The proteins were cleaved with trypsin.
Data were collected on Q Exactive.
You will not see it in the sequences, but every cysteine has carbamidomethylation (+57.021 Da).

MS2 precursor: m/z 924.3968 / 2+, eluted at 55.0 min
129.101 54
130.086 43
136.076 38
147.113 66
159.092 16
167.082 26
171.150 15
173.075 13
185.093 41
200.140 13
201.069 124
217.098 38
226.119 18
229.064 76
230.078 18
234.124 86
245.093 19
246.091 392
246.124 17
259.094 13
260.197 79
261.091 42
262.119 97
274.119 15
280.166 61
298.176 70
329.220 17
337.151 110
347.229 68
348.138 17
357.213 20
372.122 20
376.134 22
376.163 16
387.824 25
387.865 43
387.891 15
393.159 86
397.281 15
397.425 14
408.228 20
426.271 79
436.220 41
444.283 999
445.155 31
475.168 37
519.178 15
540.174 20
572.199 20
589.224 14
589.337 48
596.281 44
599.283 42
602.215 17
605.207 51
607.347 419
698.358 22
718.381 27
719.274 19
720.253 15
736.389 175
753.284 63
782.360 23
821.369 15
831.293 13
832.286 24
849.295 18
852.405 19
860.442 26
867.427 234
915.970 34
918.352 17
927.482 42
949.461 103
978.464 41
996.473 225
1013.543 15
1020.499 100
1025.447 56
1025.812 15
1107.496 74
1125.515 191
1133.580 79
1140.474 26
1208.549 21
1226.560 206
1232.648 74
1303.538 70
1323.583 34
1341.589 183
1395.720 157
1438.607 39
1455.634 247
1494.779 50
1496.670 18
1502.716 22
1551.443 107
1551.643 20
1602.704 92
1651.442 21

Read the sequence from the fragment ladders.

The precursor has m/z 924.3968 and charge 2+, which gives a neutral mass of 1846.779 Da.

y series, C-terminal end first, starting from the mass of water plus a proton (19.018):
y1 147.113: +128.095 = K
y2 260.197: +113.084 = L/I
y3 347.229: +87.032 = S
y4 444.283: +97.054 = P
y5 607.347: +163.064 = Y
y6 736.389: +129.042 = E
y7 867.427: +131.038 = M
y8 996.473: +129.046 = E
y9 1125.515: +129.042 = E
y10 1226.560: +101.045 = T
y11 1341.589: +115.029 = D
y12 1455.634: +114.045 = N
y13 1602.704: +147.070 = F
Intact peptide (MH+) less the final y ion: 245.08 = possibly M + N (order not shown)

Stepping through the b ions from the N-terminus, beginning from a proton (1.007):
b2 246.091: +245.084 = possibly M + N (order not shown)
b3 393.159: +147.068 = F

Sequence with mass gaps: (245.084 Da)FNDTEEMEYPSLK. Mass does not tell L from I, so L stands for either.

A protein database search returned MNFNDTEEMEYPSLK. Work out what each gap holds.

245.084: MN, 245.083 by calculation
Total: 1846.775 Da calculated, 1846.779 Da from the precursor.

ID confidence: 0.99
Annotation:
444.283: y4
607.347: y5
246.091: b2
1455.634: y12
867.427: y7
996.473: y8
1226.560: y10
1125.515: y9
1341.589: y11
736.389: y6
262.119: int(NF)
1602.704: y13
393.159: b3
234.124: int(NF-CO)
260.197: y2
426.271: y4-H2O
229.064: b2-NH3
1107.496: y9-H2O
298.176: int(PSL)
347.229: y3
147.113: y1
280.166: int(PSL-H2O)
129.101: y1-H2O
605.207: b5-NH3
589.337: y5-H2O
130.086: y1-NH3
261.091: int(EM)
185.093: int(PS)
978.464: y8-H2O
1438.607: y12-NH3
136.076: immonium Y
475.168: int(DTEE)
1323.583: y11-H2O
718.381: y6-H2O
167.082: int(PS-H2O)
376.134: b3-NH3
1208.549: y10-H2O
230.078: int(ND)
329.220: y3-H2O
376.163: int(NFN)
519.178: int(EEME)
259.094: int(EE)